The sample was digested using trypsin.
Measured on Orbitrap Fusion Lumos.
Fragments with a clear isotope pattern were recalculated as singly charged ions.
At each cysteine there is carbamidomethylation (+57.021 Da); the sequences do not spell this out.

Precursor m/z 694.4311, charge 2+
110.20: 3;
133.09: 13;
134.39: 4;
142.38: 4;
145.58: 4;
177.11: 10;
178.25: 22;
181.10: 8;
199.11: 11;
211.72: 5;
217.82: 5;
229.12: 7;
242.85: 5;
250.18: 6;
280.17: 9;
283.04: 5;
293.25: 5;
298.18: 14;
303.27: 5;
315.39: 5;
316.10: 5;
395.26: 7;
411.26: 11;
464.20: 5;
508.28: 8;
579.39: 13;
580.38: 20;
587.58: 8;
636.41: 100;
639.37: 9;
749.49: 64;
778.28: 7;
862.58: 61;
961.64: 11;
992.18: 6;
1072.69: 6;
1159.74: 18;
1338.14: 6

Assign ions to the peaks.
mz,ion
395.26,y3
579.39,y5
636.41,y6
749.49,y7
862.58,y8
961.64,y9
1159.74,y11
580.38,y11 2+
229.12,b2
639.37,b6
508.28,b5-H2O
298.18,a3
181.10,int PT-H2O
199.11,int PT
411.26,int PTVL

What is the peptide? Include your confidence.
{"IDPTVLLGALPLR(+10.01)": 0.99}

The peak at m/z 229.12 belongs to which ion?
m/z 229.12 is assigned as b2, that is, the first 2 residues (ID), charge 1+.